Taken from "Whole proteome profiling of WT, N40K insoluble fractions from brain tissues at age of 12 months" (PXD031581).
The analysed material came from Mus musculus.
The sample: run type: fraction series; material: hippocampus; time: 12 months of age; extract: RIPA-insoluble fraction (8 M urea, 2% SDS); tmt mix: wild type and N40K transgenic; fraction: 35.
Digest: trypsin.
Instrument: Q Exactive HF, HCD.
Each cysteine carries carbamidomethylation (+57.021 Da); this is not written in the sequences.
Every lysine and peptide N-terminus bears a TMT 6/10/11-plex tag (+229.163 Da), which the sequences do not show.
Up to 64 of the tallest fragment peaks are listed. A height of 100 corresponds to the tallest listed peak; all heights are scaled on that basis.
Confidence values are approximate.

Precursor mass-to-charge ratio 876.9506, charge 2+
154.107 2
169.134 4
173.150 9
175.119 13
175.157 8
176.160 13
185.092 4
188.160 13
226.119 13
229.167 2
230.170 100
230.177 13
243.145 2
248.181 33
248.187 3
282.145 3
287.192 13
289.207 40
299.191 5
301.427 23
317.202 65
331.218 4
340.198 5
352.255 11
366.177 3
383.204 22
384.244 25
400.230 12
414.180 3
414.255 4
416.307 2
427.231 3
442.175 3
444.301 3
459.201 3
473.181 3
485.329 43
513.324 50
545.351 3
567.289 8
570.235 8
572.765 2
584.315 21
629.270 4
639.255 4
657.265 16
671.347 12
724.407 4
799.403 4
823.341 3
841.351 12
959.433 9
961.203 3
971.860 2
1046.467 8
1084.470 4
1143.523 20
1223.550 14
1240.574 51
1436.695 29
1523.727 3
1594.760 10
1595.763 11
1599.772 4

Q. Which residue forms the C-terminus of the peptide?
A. R, arginine.

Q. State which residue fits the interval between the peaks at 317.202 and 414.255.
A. The separation is 97.053, consistent with proline (P) at residue mass 97.053.

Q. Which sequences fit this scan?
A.
- SPVPPSCQSPSPQR - 99%

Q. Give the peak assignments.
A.
* 175.119 = y1
* 185.092 = internal-PS
* 226.119 = internal-PQ
* 230.170 = whole tag
* 282.145 = internal-PPS
* 289.207 = a1
* 317.202 = b1
* 383.204 = y3-NH3
* 400.230 = y3
* 414.255 = b2
* 442.175 = internal-PPSC
* 473.181 = internal-PSCQ
* 485.329 = a3
* 513.324 = b3
* 567.289 = y5-NH3
* 570.235 = internal-PPSCQ
* 584.315 = y5
* 657.265 = internal-PPSCQS
* 671.347 = y6
* 799.403 = y7
* 959.433 = y8
* 1046.467 = y9
* 1143.523 = y10
* 1223.550 = y11-NH3
* 1240.574 = y11
* 1436.695 = y13